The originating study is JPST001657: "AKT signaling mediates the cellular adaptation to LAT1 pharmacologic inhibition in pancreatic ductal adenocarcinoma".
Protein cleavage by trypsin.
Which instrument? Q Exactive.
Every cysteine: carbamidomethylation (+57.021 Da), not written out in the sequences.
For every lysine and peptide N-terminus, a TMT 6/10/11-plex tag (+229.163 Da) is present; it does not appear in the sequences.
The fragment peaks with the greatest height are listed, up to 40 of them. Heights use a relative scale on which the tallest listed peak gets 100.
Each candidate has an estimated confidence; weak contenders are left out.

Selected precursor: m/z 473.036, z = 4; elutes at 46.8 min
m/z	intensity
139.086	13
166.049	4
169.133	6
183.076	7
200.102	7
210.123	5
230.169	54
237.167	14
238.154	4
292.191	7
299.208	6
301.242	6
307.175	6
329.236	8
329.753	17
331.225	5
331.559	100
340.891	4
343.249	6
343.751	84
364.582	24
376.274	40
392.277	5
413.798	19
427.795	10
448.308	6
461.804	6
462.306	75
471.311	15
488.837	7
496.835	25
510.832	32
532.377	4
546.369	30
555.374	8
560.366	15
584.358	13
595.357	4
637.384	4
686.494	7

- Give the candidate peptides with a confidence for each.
    VKPAS(+79.97)PVAQPK (0.99)

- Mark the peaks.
  200.102 (internal AQ); 230.169 (cleaved tag); 237.167 (y2++); 301.242 (a1); 329.236 (b1); 343.751 (b2++); 376.274 (y1); 392.277 (b3++); 427.795 (b4++); 462.306 (b5-H3PO4++); 510.832 (b6-H3PO4++); 560.366 (b7-H3PO4++); 584.358 (y3-NH3); 686.494 (b2)

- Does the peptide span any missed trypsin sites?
  The peptide contains none.

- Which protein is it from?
  RNA-binding protein 33 (RBM33, Q96EV2), residues 761 to 771.

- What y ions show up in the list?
  y1 and y2.

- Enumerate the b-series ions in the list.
  b1, b2, b3 and b4.